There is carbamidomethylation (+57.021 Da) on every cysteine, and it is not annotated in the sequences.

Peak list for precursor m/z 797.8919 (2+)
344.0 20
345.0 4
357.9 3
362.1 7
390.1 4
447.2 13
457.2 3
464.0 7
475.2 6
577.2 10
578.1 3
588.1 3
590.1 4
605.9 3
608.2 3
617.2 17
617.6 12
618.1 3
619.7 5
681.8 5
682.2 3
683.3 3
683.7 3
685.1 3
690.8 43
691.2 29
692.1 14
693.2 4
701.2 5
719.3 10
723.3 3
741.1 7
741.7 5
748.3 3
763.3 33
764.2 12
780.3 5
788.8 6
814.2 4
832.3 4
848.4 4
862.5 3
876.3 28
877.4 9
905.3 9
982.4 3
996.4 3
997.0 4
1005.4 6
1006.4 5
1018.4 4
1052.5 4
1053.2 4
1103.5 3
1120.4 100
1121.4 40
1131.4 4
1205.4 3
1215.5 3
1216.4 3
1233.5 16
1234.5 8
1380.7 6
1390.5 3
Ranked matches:
1. ITFIN(deam)EIADLCER (confidence 0.98)
PTMs: deamidation on N5
Mass error: -1.0 ppm
Bond coverage: 8 of 12
Precursor neutral mass: 1593.769 Da
What each peak is:
- y3, 464.0
- y4, 577.2
- y6, 763.3
- y7, 876.3
- y8, 1005.4
- y9, 1120.4
- y10, 1233.5
- y10^2, 617.2
- y11^2, 690.8
- b3, 362.1
- b4, 475.2
- b5, 590.1
- b6, 719.3
- b7, 832.3
- b9, 1018.4
- b10, 1131.4
- y10-H2O, 1215.5
- b3-H2O, 344.0
- b4-H2O, 457.2
- b6-H2O, 701.2
- a4, 447.2
- precursor-H2O^2, 788.8
- y4 13C, 578.1
- y6 13C, 764.2
- y7 13C, 877.4
- y8 13C, 1006.4
- y9 13C, 1121.4
- y10 13C, 1234.5

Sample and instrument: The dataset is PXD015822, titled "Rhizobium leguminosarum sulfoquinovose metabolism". Taxon: Rhizobium cf. leguminosarum. Conditions of this sample: material: whole cell lysate; treatment: sulfoquinovose. Protein digestion was performed with trypsin. Peptides were fragmented with CID and the spectra were recorded on LTQ Orbitrap Elite. Fragments were measured at unit resolution, so match them within 0.5 m/z.